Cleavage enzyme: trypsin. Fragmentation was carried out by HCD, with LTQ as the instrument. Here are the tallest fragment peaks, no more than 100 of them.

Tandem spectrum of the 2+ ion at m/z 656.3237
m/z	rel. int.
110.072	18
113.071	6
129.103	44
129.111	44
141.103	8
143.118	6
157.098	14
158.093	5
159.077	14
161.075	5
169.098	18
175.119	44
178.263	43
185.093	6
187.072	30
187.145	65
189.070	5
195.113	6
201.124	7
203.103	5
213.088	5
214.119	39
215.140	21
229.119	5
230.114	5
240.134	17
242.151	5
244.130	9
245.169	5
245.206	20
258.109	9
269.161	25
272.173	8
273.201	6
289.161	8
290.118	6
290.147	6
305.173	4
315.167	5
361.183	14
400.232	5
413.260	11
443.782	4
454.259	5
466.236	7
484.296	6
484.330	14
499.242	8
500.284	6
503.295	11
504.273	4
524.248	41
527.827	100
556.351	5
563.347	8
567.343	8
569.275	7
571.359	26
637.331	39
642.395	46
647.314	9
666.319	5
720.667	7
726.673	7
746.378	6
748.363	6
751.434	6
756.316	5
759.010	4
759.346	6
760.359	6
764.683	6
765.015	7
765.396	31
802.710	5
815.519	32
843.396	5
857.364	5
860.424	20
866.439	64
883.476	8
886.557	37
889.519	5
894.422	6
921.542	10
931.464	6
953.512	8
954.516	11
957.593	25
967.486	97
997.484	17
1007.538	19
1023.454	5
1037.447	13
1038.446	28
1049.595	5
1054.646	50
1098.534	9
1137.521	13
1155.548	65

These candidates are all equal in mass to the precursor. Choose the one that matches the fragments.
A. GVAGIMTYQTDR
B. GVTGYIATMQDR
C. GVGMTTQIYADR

C.

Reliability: 0.99
Ion assignments:
129.103: a2
157.098: b2
158.093: y1-NH3
175.119: y1
214.119: b3
290.118: internal GMT
290.147: y2
361.183: y3
524.248: y4
569.275: y10-H2O++
637.331: y5
647.314: precursor-H2O++
748.363: y6-NH3
765.396: y6
866.439: y7
967.486: y8
1098.534: y9
1137.521: b11
1155.548: y10